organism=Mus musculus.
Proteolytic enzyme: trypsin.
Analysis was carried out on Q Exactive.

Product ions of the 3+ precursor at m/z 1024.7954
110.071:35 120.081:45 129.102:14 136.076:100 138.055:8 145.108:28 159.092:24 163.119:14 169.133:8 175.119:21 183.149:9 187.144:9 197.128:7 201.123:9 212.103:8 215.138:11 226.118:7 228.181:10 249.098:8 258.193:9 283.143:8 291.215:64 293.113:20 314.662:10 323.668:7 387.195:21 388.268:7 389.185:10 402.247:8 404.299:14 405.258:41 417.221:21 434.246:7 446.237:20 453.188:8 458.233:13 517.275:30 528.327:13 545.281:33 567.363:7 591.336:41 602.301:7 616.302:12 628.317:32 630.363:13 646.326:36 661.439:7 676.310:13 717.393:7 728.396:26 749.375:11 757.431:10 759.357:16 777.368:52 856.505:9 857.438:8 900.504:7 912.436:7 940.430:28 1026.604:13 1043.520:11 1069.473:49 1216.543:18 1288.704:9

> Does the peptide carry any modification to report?
Yes, the peptide carries an iTRAQ 4-plex tag on the N-terminus and an iTRAQ 4-plex tag on K22.

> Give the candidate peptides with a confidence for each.
#1 [iTRAQ4plex]-GSQQTMYEFYVTDYGDWEHWNK[iTRAQ4plex] (99%)

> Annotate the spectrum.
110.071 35 imm(H)
120.081 45 imm(F)
129.102 14 ?
136.076 100 imm(Y)
138.055 8 ?
145.108 28 tag ion
159.092 24 imm(W)
163.119 14 ?
169.133 8 ?
175.119 21 ?
183.149 9 ?
187.144 9 ?
197.128 7 ?
201.123 9 internal VT
212.103 8 ?
215.138 11 ?
226.118 7 ?
228.181 10 ?
249.098 8 ?
258.193 9 ?
283.143 8 ?
291.215 64 y1
293.113 20 internal YE
314.662 10 ?
323.668 7 ?
387.195 21 ?
388.268 7 ?
389.185 10 ?
402.247 8 ?
404.299 14 ?
405.258 41 y2
417.221 21 b3
434.246 7 ?
446.237 20 ?
453.188 8 internal WEH
458.233 13 ?
517.275 30 ?
528.327 13 ?
545.281 33 b4
567.363 7 ?
591.336 41 y3
602.301 7 ?
616.302 12 ?
628.317 32 b5-H2O
630.363 13 ?
646.326 36 b5
661.439 7 ?
676.310 13 ?
717.393 7 ?
728.396 26 y4
749.375 11 a6
757.431 10 ?
759.357 16 b6-H2O
777.368 52 b6
856.505 9 ?
857.438 8 y5
900.504 7 ?
912.436 7 a7
940.430 28 b7
1026.604 13 ?
1043.520 11 y6
1069.473 49 b8
1216.543 18 b9
1288.704 9 ?